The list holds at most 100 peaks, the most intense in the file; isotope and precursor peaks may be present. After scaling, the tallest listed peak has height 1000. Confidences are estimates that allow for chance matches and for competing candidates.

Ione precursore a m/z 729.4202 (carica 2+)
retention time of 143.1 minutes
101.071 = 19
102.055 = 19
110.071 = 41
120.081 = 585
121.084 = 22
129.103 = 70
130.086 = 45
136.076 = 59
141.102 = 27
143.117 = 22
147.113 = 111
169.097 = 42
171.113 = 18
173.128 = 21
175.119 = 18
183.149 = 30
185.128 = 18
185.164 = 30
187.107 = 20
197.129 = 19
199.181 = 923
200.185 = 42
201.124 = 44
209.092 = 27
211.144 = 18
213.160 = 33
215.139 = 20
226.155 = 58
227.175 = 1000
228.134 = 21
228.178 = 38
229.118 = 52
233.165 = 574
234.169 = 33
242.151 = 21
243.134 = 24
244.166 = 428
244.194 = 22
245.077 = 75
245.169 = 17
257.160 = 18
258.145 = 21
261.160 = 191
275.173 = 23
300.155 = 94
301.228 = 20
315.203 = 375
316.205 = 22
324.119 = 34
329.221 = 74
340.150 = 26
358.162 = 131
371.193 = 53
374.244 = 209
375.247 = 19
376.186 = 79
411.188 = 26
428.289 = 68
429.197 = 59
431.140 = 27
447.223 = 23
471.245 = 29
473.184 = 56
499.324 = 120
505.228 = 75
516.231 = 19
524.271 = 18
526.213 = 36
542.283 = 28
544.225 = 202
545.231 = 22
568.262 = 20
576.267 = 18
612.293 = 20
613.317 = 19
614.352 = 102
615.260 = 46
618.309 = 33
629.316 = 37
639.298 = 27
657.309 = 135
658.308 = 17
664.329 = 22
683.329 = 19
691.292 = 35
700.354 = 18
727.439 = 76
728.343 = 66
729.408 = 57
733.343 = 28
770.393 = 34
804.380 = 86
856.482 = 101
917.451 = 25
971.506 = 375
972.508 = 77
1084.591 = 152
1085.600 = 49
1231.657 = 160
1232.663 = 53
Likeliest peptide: ILFIDEIDAIAPK
Estimated confidence: likely
Other possibilities: IIFIDELDAIAPK (long shot)
The I/L forms fit the peaks equally well.
Measured neutral mass: 1456.826 Da
Explained peaks (first sequence):
147.113: y1+
244.166: y2+
315.203: y3+
428.289: y4+
499.324: y5+
614.352: y6+
727.439: y7+
856.482: y8+
971.506: y9+
1084.591: y10+
1231.657: y11+
227.175: b2+
374.244: b3+
129.103: y1-H2O+
130.086: y1-NH3+
226.155: y2-H2O+
199.181: a2+
141.102: internal-AP-CO
169.097: internal-AP
185.128: internal-AI
201.124: internal-ID-CO
215.139: internal-EI-CO
229.118: internal-ID
233.165: internal-LF-CO
243.134: internal-EI
245.077: internal-DE
261.160: internal-LF
300.155: internal-IDA
340.150: internal-IDE-H2O
358.162: internal-IDE
371.193: internal-DAIA
376.186: internal-FID
429.197: internal-EIDA
471.245: internal-IDEI
505.228: internal-FIDE
102.055: immonium E
120.081: immonium F
121.084: immonium F isotope
200.185: a2+ isotope
228.178: b2+ isotope
234.169: internal-LF-CO isotope
245.169: y2+ isotope
316.205: y3+ isotope
375.247: b3+ isotope
972.508: y9+ isotope
1085.600: y10+ isotope
1232.663: y11+ isotope

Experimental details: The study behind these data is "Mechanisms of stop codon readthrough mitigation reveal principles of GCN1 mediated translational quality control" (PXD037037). Organisms in this study: Caenorhabditis elegans and Homo sapiens. Peptides were generated by digestion with trypsin. The instrument in this experiment was Q Exactive HF; ions were fragmented by HCD.